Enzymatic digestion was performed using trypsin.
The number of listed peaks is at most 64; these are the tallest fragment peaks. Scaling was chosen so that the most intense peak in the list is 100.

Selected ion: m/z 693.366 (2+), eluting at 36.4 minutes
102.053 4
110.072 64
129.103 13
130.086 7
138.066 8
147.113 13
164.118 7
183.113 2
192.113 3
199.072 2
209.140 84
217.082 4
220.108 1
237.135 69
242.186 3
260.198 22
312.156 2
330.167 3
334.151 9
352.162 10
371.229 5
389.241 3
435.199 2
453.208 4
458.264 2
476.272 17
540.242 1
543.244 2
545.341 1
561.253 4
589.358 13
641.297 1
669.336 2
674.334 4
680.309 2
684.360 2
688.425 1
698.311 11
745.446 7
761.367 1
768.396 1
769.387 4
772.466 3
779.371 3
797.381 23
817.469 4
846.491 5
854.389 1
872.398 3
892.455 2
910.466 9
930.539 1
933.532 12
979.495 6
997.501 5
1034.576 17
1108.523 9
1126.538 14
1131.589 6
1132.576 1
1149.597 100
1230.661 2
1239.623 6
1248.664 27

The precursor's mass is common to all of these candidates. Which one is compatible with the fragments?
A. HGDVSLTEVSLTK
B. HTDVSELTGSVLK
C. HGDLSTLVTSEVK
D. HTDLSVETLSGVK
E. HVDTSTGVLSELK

Best fit: E
Count the b and y ions that match: 3 for A, 9 for B, 3 for C, 3 for D and 23 for E.

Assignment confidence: 0.99
Interpreted peaks: 110.072 = imm(H); 129.103 = y1-H2O+; 130.086 = y1-NH3+; 147.113 = y1+; 199.072 = int. DT-H2O; 209.140 = a2+; 217.082 = int. DT; 237.135 = b2+; 242.186 = y2-H2O+; 260.198 = y2+; 312.156 = int. LSE-H2O; 330.167 = int. LSE; 334.151 = b3-H2O+; 352.162 = b3+; 371.229 = y3-H2O+; 389.241 = y3+; 435.199 = b4-H2O+; 453.208 = b4+; 458.264 = y4-H2O+; 476.272 = y4+; 540.242 = b5+; 589.358 = y5+; 641.297 = b6+; 684.360 = precursor-H2O++; 688.425 = y6+; 698.311 = b7+; 745.446 = y7+; 769.387 = a8+; 779.371 = b8-H2O+; 797.381 = b8+; 846.491 = y8+; 892.455 = b9-H2O+; 910.466 = b9+; 933.532 = y9+; 979.495 = b10-H2O+; 997.501 = b10+; 1034.576 = y10+; 1108.523 = b11-H2O+; 1126.538 = b11+; 1131.589 = y11-H2O+; 1132.576 = y11-NH3+; 1149.597 = y11+; 1230.661 = y12-H2O+; 1239.623 = b12+; 1248.664 = y12+